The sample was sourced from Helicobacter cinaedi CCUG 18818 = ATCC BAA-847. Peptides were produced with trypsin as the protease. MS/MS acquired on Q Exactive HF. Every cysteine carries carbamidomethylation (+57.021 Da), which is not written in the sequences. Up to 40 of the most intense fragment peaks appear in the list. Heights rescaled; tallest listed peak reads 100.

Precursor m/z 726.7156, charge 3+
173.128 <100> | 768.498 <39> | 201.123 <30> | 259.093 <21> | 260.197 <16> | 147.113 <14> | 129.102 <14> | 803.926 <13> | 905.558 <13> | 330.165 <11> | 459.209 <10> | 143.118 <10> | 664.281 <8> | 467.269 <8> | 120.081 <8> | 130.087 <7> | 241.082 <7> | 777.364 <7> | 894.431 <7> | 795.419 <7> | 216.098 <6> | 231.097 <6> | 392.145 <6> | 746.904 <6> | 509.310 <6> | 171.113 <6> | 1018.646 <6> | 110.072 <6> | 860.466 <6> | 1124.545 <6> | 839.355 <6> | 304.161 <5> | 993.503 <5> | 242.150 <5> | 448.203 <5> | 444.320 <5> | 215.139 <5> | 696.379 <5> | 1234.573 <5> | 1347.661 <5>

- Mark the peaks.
  173.128 = a2, 768.498 = y7, 201.123 = b2, 259.093 = int. EE, 260.197 = y2, 147.113 = y1, 129.102 = y1-H2O, 803.926 = y14 2+, 905.558 = y8, 330.165 = b3, 459.209 = b4, 143.118 = int. VA-CO, 130.087 = y1-NH3, 241.082 = int. EE-H2O, 894.431 = b16-H2O 2+, 795.419 = y14-NH3 2+, 216.098 = int. NT, 231.097 = int. EE-CO, 746.904 = y13 2+, 509.310 = int. PQVAI, 171.113 = int. VA, 1018.646 = y9, 110.072 = H immonium, 860.466 = y15 2+, 444.320 = y4, 696.379 = y12 2+

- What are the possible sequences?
  SIEEINTDEELHPQVAIIK
Conf.: confident
Other contenders: none close